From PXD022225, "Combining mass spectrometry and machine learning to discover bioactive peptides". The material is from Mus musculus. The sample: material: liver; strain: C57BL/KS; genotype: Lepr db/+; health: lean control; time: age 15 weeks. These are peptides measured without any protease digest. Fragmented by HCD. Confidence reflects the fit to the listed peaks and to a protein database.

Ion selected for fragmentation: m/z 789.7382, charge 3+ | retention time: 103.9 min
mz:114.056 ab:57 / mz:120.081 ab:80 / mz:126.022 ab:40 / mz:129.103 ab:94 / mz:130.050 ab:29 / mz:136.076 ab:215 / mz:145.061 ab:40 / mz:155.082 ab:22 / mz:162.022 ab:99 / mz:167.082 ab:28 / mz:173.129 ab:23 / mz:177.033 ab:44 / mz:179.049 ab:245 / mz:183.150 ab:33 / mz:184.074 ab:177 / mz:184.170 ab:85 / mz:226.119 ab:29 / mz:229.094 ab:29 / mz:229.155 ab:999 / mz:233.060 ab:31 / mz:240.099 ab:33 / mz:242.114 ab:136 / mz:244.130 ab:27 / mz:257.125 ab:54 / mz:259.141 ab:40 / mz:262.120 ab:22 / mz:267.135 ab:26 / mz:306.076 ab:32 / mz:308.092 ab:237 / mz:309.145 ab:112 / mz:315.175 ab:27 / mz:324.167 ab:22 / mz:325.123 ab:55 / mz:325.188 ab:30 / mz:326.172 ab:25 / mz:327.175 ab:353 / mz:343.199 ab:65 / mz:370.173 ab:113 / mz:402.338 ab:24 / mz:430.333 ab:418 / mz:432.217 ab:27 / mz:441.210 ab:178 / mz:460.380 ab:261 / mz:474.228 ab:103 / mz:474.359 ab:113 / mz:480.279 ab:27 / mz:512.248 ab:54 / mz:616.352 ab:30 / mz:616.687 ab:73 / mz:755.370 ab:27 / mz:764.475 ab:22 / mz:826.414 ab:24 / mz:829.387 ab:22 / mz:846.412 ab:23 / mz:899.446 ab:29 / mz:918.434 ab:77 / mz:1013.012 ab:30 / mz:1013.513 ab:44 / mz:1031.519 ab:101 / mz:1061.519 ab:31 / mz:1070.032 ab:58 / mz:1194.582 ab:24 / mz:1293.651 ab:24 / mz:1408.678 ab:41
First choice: [Acetyl]-AQQAADKYLYVDKNFINNPL 0.99
Elemental formula: C108H163N27O33 | Calculated mass: 2366.1907 Da | Mass error: +0.9 ppm | Share of listed intensity explained: 45% | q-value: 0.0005 | Species: Mus musculus | Observed mass: 2366.193 Da | Order not fixed by the main ion series: D6-K7, K13-F15, I16-N17, P19-L20
What each peak is: [(114.056, "b1"), (120.081, "imm. F"), (136.076, "imm. Y"), (229.094, "internal NN"), (229.155, "y2"), (242.114, "b2"), (244.130, "internal DK"), (257.125, "internal QQ"), (262.120, "internal NF"), (325.188, "y3-H2O"), (326.172, "y3-NH3"), (343.199, "y3"), (370.173, "b3"), (441.210, "b4"), (512.248, "b5"), (755.370, "b7"), (899.446, "b15^2"), (918.434, "b8"), (1013.012, "b17^2"), (1013.513, "b9-H2O"), (1031.519, "b9"), (1061.519, "b18-NH3^2"), (1070.032, "b18^2"), (1194.582, "b10"), (1293.651, "b11"), (1408.678, "b12")]